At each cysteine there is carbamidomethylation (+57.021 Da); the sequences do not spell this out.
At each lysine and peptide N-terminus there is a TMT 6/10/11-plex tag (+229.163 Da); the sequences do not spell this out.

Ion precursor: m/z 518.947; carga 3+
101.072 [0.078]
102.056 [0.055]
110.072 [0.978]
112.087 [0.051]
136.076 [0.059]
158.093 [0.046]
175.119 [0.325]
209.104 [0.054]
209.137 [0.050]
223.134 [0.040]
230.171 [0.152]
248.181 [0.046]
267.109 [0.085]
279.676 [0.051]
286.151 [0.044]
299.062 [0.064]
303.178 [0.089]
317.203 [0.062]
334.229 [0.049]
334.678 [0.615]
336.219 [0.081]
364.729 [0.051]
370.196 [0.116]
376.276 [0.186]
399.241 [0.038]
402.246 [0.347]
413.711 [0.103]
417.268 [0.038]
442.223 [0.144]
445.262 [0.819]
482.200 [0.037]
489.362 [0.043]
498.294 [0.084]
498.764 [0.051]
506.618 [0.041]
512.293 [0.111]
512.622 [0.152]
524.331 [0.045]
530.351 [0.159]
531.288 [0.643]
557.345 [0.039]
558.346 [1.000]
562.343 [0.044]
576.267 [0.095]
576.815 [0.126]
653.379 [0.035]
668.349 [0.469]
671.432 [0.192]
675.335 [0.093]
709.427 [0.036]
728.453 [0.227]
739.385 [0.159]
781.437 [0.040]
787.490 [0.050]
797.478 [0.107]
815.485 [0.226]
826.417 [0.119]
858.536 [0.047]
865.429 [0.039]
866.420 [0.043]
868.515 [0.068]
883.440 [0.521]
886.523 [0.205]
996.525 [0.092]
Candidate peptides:
  CGEVVQEHVIR (leaning, 70%)
Observed mass: 1553.819 Da
Peak assignments:
101.072 [0.078] [immonium Q]
102.056 [0.055] [immonium E]
110.072 [0.978] [immonium H]
112.087 [0.051] [immonium R-NH3]
136.076 [0.059] [unassigned]
158.093 [0.046] [y1-NH3]
175.119 [0.325] [y1]
209.104 [0.054] [unassigned]
209.137 [0.050] [unassigned]
223.134 [0.040] [unassigned]
230.171 [0.152] [tag ion]
248.181 [0.046] [unassigned]
267.109 [0.085] [unassigned]
279.676 [0.051] [unassigned]
286.151 [0.044] [unassigned]
299.062 [0.064] [unassigned]
303.178 [0.089] [unassigned]
317.203 [0.062] [unassigned]
334.229 [0.049] [unassigned]
334.678 [0.615] [unassigned]
336.219 [0.081] [unassigned]
364.729 [0.051] [unassigned]
370.196 [0.116] [unassigned]
376.276 [0.186] [unassigned]
399.241 [0.038] [unassigned]
402.246 [0.347] [unassigned]
413.711 [0.103] [unassigned]
417.268 [0.038] [unassigned]
442.223 [0.144] [unassigned]
445.262 [0.819] [unassigned]
482.200 [0.037] [unassigned]
489.362 [0.043] [unassigned]
498.294 [0.084] [unassigned]
498.764 [0.051] [unassigned]
506.618 [0.041] [unassigned]
512.293 [0.111] [unassigned]
512.622 [0.152] [unassigned]
524.331 [0.045] [y4]
530.351 [0.159] [unassigned]
531.288 [0.643] [unassigned]
557.345 [0.039] [unassigned]
558.346 [1.000] [unassigned]
562.343 [0.044] [unassigned]
576.267 [0.095] [b3]
576.815 [0.126] [unassigned]
653.379 [0.035] [y5]
668.349 [0.469] [unassigned]
671.432 [0.192] [unassigned]
675.335 [0.093] [b4]
709.427 [0.036] [unassigned]
728.453 [0.227] [unassigned]
739.385 [0.159] [unassigned]
781.437 [0.040] [y6]
787.490 [0.050] [unassigned]
797.478 [0.107] [unassigned]
815.485 [0.226] [unassigned]
826.417 [0.119] [unassigned]
858.536 [0.047] [unassigned]
865.429 [0.039] [unassigned]
866.420 [0.043] [unassigned]
868.515 [0.068] [unassigned]
883.440 [0.521] [unassigned]
886.523 [0.205] [unassigned]
996.525 [0.092] [unassigned]
Probable co-eluting peptide: SQLLGSAHEVQR (3+), giving y2 303.178; y3 402.246; b2 445.262; y4 531.288; b3 558.346; y5 668.349; b4 671.432; b5 728.453; y6 739.385; b6 815.485; y7 826.417; y8 883.440; b7 886.523; y9 996.525

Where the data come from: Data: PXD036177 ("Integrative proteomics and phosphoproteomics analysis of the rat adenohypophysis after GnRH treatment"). The sample comes from Rattus norvegicus. Recorded for this sample: material: adenohypophysis; multiplexed conditions: negative control and GnRH (gonadorelin) treated. Proteolysis: trypsin. Acquisition details: instrument Q Exactive HF, fragmentation HCD.